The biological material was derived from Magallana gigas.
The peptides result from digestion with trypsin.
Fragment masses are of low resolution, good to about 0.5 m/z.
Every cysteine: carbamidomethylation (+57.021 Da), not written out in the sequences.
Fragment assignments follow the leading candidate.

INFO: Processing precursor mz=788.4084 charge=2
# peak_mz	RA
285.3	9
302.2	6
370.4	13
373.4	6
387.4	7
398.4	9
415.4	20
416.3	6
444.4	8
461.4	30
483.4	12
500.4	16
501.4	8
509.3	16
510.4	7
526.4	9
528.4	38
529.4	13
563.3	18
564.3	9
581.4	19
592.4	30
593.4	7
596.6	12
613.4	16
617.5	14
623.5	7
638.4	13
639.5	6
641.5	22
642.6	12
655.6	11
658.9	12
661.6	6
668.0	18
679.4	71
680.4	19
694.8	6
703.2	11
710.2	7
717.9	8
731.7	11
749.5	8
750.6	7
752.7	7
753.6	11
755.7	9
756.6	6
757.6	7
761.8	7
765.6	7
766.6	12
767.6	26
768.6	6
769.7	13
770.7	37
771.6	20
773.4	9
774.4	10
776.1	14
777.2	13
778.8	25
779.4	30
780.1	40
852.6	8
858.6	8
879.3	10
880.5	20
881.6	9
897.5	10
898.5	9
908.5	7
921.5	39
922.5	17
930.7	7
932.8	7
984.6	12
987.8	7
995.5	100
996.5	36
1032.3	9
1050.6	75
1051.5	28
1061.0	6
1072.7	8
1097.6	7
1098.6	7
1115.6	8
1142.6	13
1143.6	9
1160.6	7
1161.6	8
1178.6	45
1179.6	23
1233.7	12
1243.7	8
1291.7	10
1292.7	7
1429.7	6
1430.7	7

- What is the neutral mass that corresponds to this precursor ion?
  Result 1574.802 Da; calc: (m/z − 1.00728) × 2.

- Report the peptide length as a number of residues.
  Its length is 14 residues.

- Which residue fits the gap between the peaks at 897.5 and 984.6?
  The spacing comes out at 87.1. That corresponds to serine (S), residue mass 87.0.

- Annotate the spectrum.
  592.4 -> y5+, 679.4 -> y6+, 921.5 -> y8+, 1050.6 -> y9+, 1178.6 -> y10+, 1291.7 -> y11+, 285.3 -> b3+, 398.4 -> b4+, 526.4 -> b5+, 897.5 -> b8+, 984.6 -> b9+, 1115.6 -> b10+, 1429.7 -> b13+, 1160.6 -> y10-H2O+, 1161.6 -> y10-NH3+, 509.3 -> b5-NH3+, 638.4 -> b6-NH3+, 880.5 -> b8-NH3+, 1097.6 -> b10-H2O+, 1098.6 -> b10-NH3+, 370.4 -> a4+, 461.4 -> y4+ or y8++, 779.4 -> p-H2O++, 510.4 -> b5-NH3+ isotope, 593.4 -> y5+ isotope, 639.5 -> b6-NH3+ isotope, 680.4 -> y6+ isotope, 881.6 -> b8-NH3+ isotope, 922.5 -> y8+ isotope, 1051.5 -> y9+ isotope, 1179.6 -> y10+ isotope, 1292.7 -> y11+ isotope, 1430.7 -> b13+ isotope

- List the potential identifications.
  {"IGNLQEELSMSQVK": 0.99}

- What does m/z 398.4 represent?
  It is b4+ at m/z 398.4: the first 4 residues (IGNL), charge 1+.

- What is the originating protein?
  TLC domain-containing protein (A0A8W8JZ75), residues 511 to 524 (other genes whose proteins hold it: 3).

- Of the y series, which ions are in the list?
  y5, y6, y8, y9, y10 and y11.

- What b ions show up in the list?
  b3, b4, b5, b8, b9, b10 and b13.